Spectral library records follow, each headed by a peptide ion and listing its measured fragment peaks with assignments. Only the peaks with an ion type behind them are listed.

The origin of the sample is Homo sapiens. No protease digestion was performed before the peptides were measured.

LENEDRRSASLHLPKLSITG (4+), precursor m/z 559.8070
159.076;16% y2-H2O
173.128;12% internal SL-CO
177.087;43% y2
201.123;6% internal SL
215.139;8% a2
226.154;25% internal PK
243.133;5% b2
339.238;11% internal LPK
426.270;9% internal PKLS
470.236;8% b12+++
539.354;12% internal PKLSI
570.771;5% b10-H2O++
579.777;22% b10++
601.240;5% b5
620.673;6% b16+++
636.319;54% b11++
649.685;7% b17+++
695.847;7% b12-H2O++
696.341;8% b12-NH3++
696.841;9% b12-NH3++ 13C
704.848;100% b12++
715.436;14% y7
761.390;41% b13++
873.963;7% b15++
P(correct): 0.99